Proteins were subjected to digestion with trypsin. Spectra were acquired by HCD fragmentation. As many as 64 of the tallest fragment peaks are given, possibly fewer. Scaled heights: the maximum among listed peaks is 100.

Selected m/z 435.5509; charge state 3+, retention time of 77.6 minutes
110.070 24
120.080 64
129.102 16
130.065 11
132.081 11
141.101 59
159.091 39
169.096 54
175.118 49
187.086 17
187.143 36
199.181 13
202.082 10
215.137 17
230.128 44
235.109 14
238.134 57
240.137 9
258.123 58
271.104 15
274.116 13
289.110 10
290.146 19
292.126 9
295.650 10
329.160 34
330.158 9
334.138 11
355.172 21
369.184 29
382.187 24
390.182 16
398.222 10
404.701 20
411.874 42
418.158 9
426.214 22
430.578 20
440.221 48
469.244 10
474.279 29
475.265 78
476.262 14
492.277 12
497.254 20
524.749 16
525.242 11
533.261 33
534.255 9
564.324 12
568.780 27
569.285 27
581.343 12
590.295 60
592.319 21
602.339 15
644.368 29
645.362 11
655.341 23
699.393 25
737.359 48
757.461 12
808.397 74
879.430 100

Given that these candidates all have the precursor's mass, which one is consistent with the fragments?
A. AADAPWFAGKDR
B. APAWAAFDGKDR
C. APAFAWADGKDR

Candidate B, APAWAAFDGKDR. Matching the b and y ions to the spectrum gives 6 for A, 18 for B and 10 for C.

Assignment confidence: very high, 99%
Assignments:
120.080	imm. F
141.101	a2
159.091	imm. W
169.096	b2
175.118	y1
230.128	int. AW-CO
238.134	y4²⁺
240.137	b3
258.123	int. AW
290.146	y2
295.650	y5²⁺
329.160	int. AWA
334.138	int. AFD
369.184	y6²⁺
398.222	a4
404.701	y7²⁺
411.874	y11³⁺
426.214	b4
440.221	y8²⁺
475.265	y4
497.254	b5
524.749	y9-NH3²⁺
533.261	y9²⁺
568.780	y10²⁺
569.285	y10²⁺ M+1
590.295	y5
737.359	y6
808.397	y7
879.430	y8